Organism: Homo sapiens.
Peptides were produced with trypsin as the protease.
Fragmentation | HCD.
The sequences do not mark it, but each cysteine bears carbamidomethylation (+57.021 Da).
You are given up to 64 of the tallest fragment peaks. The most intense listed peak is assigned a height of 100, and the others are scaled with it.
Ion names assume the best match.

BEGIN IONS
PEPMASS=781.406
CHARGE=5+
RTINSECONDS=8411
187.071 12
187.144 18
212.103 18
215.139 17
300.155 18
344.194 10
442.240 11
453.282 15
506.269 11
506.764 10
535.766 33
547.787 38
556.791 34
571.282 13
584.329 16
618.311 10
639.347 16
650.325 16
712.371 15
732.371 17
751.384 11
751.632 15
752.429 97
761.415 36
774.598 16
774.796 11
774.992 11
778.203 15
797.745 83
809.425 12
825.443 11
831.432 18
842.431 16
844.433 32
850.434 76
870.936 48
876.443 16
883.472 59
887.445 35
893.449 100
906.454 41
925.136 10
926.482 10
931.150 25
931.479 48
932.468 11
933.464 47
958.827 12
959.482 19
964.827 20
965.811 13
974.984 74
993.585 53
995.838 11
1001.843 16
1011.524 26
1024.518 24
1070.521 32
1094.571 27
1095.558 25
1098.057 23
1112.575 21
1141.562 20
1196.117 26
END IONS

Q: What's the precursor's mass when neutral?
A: 3901.994 Da, calculated as (m/z − 1.00728) × 5.

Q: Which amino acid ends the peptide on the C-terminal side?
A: Arginine (R).

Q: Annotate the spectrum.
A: 761.42 [y7]; 876.44 [y8 +N(deam)]; 933.46 [y9 +G]; 1070.52 [y10 +H]; 535.77 [y10^2]; 1141.56 [y11 +A]; 571.28 [y11^2]; 842.43 [y16^2]; 870.94 [y17^2 +G]; 906.45 [y18^2 +A]; 974.98 [y19^2 +H]; 650.33 [y19^3]; 1024.52 [y20^2 +V]; 1098.06 [y21^2 +F]; 732.37 [y21^3]; 1196.12 [y23^2 +PV]; 797.75 [y23^3]; 831.43 [y24^3 +T]; 850.43 [y25^3 +G]; 893.45 [y26^3 +E]; 931.15 [y27^3 +L]; 964.83 [y28^3 +T]; 187.07 [b2 +DA]; 300.16 [b3 +I]; 639.35 [b6 +KPN]; 752.43 [b7 +L]; 883.47 [b8 +M]; 442.24 [b8^2]; 1011.52 [b9 +Q]; 506.27 [b9^2]; 1112.58 [b10 +T]; 556.79 [b10^2]; 1094.57 [b10-H2O]; 1095.56 [b10-NH3]; 547.79 [b10-H2O^2]; 187.14 [int TL-CO]; 212.10 [int PN]; 215.14 [int TL]; 344.19 [int PVF]; 453.28 [int IKPN]; 931.48 [y27^3 iso1]

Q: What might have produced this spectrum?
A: DAIKPNLMQTLEGTPVFVHAGPFANIAHGN(deam)SSIIADR (99%)

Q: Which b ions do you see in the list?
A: b2, b3, b6, b7, b8, b9 and b10.

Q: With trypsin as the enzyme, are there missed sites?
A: The peptide contains none.